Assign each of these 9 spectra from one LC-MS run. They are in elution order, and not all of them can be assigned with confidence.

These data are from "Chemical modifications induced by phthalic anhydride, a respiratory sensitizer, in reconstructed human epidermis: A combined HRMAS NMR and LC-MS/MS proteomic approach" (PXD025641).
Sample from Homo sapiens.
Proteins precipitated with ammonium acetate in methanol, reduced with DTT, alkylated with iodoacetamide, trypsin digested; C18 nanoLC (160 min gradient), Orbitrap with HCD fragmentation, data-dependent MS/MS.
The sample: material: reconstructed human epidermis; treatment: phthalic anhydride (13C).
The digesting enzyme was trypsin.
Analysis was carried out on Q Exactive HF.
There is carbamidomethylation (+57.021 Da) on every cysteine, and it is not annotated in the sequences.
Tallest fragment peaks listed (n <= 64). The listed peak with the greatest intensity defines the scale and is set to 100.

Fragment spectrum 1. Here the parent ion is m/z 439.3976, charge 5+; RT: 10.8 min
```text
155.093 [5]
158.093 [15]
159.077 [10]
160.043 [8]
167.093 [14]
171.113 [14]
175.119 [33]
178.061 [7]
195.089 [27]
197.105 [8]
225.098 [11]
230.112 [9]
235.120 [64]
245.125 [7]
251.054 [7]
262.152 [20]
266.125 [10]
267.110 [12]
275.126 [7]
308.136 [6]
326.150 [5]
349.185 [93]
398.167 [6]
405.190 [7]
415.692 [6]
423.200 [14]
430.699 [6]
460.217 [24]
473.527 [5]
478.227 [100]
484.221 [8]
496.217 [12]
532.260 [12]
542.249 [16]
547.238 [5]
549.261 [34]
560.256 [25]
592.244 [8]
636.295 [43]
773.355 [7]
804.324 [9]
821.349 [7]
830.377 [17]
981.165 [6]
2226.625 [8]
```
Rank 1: HPTSHHEDRAGHGHSAESSR as its M+1 isotope
ID confidence: 90%
Calculated monoisotopic mass: 2190.9652 Da
Precursor neutral mass: 2191.952 Da (M+1 peak)
Peak labels:
158.093 → y1-NH3
159.077 → SA internal
167.093 → GH-CO internal
175.119 → y1
195.089 → GH internal
197.105 → SH-CO internal
225.098 → SH internal
235.120 → b2
245.125 → y2-NH3
262.152 → y2
266.125 → AGH internal
267.110 → HE internal
275.126 → HH internal
349.185 → y3
405.190 → b4-H2O
415.692 → y8++
423.200 → b4
460.217 → y4-H2O
478.227 → y4
484.221 → y9++
532.260 → a5
542.249 → b5-H2O
549.261 → y5
560.256 → b5
636.295 → y6
773.355 → y7
830.377 → y8

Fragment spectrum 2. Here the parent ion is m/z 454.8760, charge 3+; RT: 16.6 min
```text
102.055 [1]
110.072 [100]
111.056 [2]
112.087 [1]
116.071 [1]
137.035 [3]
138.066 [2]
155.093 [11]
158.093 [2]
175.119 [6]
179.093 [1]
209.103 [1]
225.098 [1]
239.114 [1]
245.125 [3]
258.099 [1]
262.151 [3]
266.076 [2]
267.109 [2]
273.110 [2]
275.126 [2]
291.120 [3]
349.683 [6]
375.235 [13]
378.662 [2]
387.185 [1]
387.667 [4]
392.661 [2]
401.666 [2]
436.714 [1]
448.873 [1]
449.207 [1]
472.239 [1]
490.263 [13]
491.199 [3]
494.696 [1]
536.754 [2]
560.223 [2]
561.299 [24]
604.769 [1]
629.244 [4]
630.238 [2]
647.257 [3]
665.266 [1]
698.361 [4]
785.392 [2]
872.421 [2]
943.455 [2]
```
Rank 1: HH(ox)EASSHADISR
ID confidence: 50%
Other possibilities: H(ox)HEASSHADISR, probability 25%; none of these, probability 25%
The peaks do not settle the modification site.
Precursor neutral mass: 1361.606 Da
Peak labels (best match):
102.055 → immonium E
110.072 → immonium H
112.087 → immonium R-NH3
158.093 → y1-NH3
175.119 → y1
209.103 → HA internal
225.098 → SH internal
245.125 → y2-NH3
262.151 → y2
273.110 → b2-H2O
291.120 → b2
349.683 → y6++
375.235 → y3
387.185 → ADIS internal
392.661 → b7-H2O++
401.666 → b7++
436.714 → y8++
448.873 → precursor-H2O+++
449.207 → precursor-H2O+++ M+1
472.239 → y9++
490.263 → y4
491.199 → b4
494.696 → b9++
536.754 → y10++
560.223 → b5-H2O
561.299 → y5
604.769 → y11-NH3++
647.257 → b6-H2O
665.266 → b6
698.361 → y6
785.392 → y7
872.421 → y8
943.455 → y9

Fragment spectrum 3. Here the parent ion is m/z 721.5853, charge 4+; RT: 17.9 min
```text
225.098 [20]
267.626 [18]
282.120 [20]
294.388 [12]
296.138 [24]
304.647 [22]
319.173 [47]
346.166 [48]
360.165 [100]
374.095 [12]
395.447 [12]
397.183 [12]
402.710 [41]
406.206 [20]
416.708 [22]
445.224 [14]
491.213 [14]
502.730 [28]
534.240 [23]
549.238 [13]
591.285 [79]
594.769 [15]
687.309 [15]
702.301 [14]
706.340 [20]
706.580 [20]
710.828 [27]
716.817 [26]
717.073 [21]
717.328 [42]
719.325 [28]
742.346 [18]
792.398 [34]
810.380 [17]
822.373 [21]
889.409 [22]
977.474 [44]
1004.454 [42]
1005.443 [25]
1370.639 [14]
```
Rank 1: HGTTHGQIGDTTGHSHSGHGQSTQ(deam)RGSR as its M+1 isotope
ID confidence: 65%
Other possibilities: HGTTHGQIGDTTGHSHSGHGQ(deam)STQRGSR as its M+1 isotope, probability 15%; HGTTHGQIGDTTGHSHSGHGQSTQRGSR as its M+2 isotope, probability 5%
A deamidated peptide is hard to tell from a heavier isotope of the unmodified one.
Precursor neutral mass: 2882.312 Da (M+1 peak)
Peak labels (best match):
225.098 → HS internal
267.626 → b5++
282.120 → GHS internal
296.138 → b3
319.173 → y3
360.165 → b7++
397.183 → b4
416.708 → b8++
445.224 → b9++
502.730 → b10++
534.240 → b5
594.769 → b12-H2O++
702.301 → b7-NH3
716.817 → precursor-H2O++++
717.073 → precursor-NH3++++
717.328 → precursor-NH3++++ M+1
719.325 → b7
792.398 → y7
810.380 → y15++
889.409 → y17++
977.474 → y9
1004.454 → b10

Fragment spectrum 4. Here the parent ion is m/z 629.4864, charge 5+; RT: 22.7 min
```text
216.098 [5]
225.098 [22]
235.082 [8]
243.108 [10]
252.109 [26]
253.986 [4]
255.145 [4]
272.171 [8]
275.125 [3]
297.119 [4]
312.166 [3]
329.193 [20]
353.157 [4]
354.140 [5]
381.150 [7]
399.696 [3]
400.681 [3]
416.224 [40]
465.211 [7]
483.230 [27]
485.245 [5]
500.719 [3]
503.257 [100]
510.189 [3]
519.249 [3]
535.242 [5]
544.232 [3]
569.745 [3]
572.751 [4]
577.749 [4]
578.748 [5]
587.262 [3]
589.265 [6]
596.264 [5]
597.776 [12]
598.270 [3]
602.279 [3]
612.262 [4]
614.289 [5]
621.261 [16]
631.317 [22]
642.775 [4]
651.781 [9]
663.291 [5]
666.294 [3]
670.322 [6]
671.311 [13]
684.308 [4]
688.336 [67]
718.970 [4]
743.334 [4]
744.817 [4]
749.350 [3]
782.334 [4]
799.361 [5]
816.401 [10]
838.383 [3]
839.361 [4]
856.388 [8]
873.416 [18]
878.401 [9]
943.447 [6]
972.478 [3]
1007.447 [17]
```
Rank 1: HSGSRHHEASSQ(deam)ADSSRHSQVGQGQSSGPR as its M+1 isotope
ID confidence: 85%
Other possibilities: none of these, probability 15%
Calculated monoisotopic mass: 3141.4069 Da
Precursor neutral mass: 3142.396 Da (M+1 peak)
Peak labels:
216.098 → SQ internal
225.098 → b2
243.108 → GQG internal
255.145 → y2-NH3
272.171 → y2
275.125 → HH internal
312.166 → y3-NH3
329.193 → y3
353.157 → HSQ internal
399.696 → y8-H2O++
416.224 → y4
485.245 → y5-H2O
503.257 → y5
578.748 → b11-NH3++
587.262 → b11++
614.289 → y18+++
631.317 → y6
642.775 → b12-H2O++
651.781 → b12++
670.322 → y7-H2O
671.311 → y7-NH3
688.336 → y7
744.817 → b14++
816.401 → y8
856.388 → y9-NH3
873.416 → y9
972.478 → y10

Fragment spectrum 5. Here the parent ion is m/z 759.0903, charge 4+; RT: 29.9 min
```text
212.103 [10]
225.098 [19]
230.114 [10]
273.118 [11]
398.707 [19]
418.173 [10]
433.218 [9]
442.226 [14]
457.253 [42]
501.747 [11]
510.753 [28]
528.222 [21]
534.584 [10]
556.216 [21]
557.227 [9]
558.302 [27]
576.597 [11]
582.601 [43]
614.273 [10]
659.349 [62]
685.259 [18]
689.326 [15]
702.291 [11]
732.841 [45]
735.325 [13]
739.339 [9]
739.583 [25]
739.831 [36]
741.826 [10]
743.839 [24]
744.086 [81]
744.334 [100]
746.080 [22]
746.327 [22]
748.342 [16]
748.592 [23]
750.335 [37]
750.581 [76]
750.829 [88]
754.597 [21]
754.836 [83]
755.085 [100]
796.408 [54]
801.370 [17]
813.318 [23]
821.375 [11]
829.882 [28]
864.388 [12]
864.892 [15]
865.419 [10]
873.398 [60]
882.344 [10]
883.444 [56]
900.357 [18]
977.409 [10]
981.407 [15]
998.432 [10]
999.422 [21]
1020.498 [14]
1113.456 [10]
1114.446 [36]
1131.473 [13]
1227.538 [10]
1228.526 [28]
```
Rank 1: QGSYHEQSVDRSGHSGYHHSHTTPQGR as its M+1 isotope
ID confidence: 85%
Other possibilities: Q(deam)GSYHEQSVDRSGHSGYHHSHTTPQGR, probability 5%
A deamidated peptide is hard to tell from a heavier isotope of the unmodified one.
Calculated monoisotopic mass: 3031.3418 Da
Precursor neutral mass: 3032.332 Da (M+1 peak)
Peak labels (best match):
225.098 → HS internal
273.118 → b3
398.707 → y7++
418.173 → b4-H2O
433.218 → y8-H2O++
442.226 → y8++
457.253 → y4
501.747 → y9-H2O++
510.753 → y9++
534.584 → y14+++
556.216 → b5-NH3
558.302 → y5
582.601 → y16+++
659.349 → y6
685.259 → b6-NH3
689.326 → y12++
702.291 → b6
732.841 → y13++
746.327 → b20+++
796.408 → y7
801.370 → y14++
813.318 → b7-NH3
821.375 → y15-NH3++
829.882 → y15++
864.388 → y16-H2O++
864.892 → y16-NH3++
873.398 → y16++
883.444 → y8
900.357 → b8-NH3
998.432 → b9-H2O
999.422 → b9-NH3
1020.498 → y9
1113.456 → b10-H2O
1114.446 → b10-NH3
1131.473 → b10

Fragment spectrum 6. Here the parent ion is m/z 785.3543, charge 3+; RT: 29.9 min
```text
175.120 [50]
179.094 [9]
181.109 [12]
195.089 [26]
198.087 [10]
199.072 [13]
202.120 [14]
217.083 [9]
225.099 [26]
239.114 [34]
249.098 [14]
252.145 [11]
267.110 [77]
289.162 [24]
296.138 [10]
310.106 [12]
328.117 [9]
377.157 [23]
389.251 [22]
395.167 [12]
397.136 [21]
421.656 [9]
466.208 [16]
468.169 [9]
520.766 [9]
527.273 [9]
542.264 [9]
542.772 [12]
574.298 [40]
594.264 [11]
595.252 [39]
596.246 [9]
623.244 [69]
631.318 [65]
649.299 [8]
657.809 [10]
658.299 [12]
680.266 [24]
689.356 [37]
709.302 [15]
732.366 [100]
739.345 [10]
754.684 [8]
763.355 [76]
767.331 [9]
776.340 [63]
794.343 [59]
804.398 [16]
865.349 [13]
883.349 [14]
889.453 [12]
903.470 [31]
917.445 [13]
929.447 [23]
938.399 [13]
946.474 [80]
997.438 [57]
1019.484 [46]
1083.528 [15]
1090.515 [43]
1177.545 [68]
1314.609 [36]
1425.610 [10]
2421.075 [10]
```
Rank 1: HEQAQDSSRHSASQDGQDTIR as its M+1 isotope
ID confidence: 99%
Calculated monoisotopic mass: 2352.0439 Da
Precursor neutral mass: 2353.041 Da (M+1 peak)
Peak labels:
175.120 → y1
198.087 → b3++
239.114 → a2
249.098 → b2-H2O
267.110 → b2
296.138 → HSA internal
377.157 → b3-H2O
389.251 → y3
395.167 → b3
466.208 → b4
594.264 → b5
649.299 → y12-NH3++
657.809 → y12++
689.356 → y6
709.302 → b6
804.398 → y7
865.349 → b8-H2O
883.349 → b8
1019.484 → y9
1090.515 → y10
1177.545 → y11
1314.609 → y12

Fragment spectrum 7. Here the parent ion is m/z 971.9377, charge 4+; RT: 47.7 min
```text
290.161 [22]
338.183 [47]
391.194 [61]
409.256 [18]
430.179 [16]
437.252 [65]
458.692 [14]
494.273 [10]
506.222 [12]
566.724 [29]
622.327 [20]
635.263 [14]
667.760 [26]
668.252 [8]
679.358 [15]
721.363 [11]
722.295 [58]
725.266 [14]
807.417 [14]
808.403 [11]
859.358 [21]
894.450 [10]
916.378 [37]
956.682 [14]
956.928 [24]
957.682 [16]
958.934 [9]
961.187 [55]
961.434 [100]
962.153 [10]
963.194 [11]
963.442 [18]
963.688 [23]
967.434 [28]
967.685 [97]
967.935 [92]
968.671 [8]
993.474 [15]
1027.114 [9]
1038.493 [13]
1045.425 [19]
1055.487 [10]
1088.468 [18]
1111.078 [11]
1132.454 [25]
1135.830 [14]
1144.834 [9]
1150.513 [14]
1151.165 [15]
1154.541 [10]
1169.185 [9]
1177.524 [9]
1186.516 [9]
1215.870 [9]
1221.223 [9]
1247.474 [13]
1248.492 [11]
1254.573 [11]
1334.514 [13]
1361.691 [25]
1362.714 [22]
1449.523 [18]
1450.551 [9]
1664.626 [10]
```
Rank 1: HSLVGQGQSSGPRTSRPRGSSVSQDSDSEGHSEDSER as its M+2 isotope
ID confidence: 70%
Other possibilities: HSLVGQGQSSGPRTSRPRGSSVSQ(deam)DSDSEGHSEDSER as its M+1 isotope, probability 15%
A deamidated peptide is hard to tell from a heavier isotope of the unmodified one.
Precursor neutral mass: 3883.722 Da (M+2 peak)
Peak labels (best match):
338.183 → b3
391.194 → y3
409.256 → a4
430.179 → y7++
437.252 → b4
458.692 → y8++
494.273 → b5
506.222 → y4
566.724 → y10++
622.327 → b6
635.263 → y5
667.760 → y12++
679.358 → b7
722.295 → y6
725.266 → y13++
807.417 → b8
859.358 → y7
894.450 → b9
916.378 → y8
1038.493 → b11
1045.425 → y9
1132.454 → y10
1247.474 → y11
1334.514 → y12
1449.523 → y13
1664.626 → y15

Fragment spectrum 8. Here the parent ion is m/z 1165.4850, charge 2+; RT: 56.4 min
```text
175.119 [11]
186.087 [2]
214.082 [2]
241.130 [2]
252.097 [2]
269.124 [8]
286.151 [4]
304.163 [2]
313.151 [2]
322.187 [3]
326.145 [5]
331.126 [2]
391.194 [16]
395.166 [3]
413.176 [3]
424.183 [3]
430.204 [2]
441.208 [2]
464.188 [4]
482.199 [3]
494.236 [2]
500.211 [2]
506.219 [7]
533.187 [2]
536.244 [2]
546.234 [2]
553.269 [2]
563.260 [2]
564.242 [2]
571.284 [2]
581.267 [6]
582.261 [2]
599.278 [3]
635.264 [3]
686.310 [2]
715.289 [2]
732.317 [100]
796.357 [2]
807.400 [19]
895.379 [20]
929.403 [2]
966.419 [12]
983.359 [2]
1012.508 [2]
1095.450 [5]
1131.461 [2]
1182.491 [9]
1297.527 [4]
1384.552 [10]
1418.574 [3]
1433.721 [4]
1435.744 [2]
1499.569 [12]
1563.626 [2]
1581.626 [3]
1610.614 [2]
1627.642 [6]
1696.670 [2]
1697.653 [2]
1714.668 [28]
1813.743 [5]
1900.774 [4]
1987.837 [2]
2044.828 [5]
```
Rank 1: R(cit)QGSSVSQDSDSEAYPEDSER
ID confidence: 99%
Calculated monoisotopic mass: 2328.9578 Da
Precursor neutral mass: 2328.955 Da
Peak labels:
175.119 → y1
186.087 → QG internal
269.124 → b2-NH3
286.151 → b2
304.163 → y2
326.145 → b3-NH3
331.126 → SQD internal
391.194 → y3
413.176 → b4-NH3
430.204 → b4
500.211 → b5-NH3
506.219 → y4
599.278 → b6-NH3
635.264 → y5
686.310 → b7-NH3
715.289 → y6-NH3
732.317 → y6
895.379 → y7
929.403 → b9-NH3
966.419 → y8
1095.450 → y9
1131.461 → b11-NH3
1182.491 → y10
1297.527 → y11
1384.552 → y12
1418.574 → b14-NH3
1499.569 → y13
1581.626 → b15-NH3
1610.614 → y14-NH3
1627.642 → y14
1696.670 → y15-H2O
1697.653 → y15-NH3
1714.668 → y15
1813.743 → y16
1900.774 → y17
2044.828 → y19

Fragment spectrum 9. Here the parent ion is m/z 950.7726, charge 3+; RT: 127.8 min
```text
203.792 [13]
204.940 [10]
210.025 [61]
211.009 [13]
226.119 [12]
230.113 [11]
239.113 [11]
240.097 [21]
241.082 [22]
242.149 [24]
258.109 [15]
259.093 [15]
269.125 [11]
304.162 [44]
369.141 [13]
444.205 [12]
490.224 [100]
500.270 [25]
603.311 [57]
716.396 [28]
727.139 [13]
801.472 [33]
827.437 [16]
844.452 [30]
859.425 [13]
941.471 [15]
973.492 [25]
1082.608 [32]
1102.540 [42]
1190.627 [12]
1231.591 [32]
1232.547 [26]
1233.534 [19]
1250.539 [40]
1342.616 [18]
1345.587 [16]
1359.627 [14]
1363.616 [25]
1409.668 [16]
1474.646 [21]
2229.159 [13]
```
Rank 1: ERQ(deam)YREEEELQQEEEQLLGEER
ID confidence: 90%
Calculated monoisotopic mass: 2849.2951 Da
Precursor neutral mass: 2849.296 Da
Peak labels:
230.113 → QE-CO internal
240.097 → QE-H2O internal
241.082 → EE-H2O internal
242.149 → LQ internal
258.109 → QE internal
259.093 → EE internal
269.125 → b2-NH3
304.162 → y2
490.224 → y4
603.311 → y5
716.396 → y6
827.437 → y7-NH3
844.452 → y7
973.492 → y8
1102.540 → y9
1231.591 → y10
1250.539 → b9
1342.616 → y11-NH3
1345.587 → b10-H2O
1359.627 → y11
1363.616 → b10
1474.646 → b11-NH3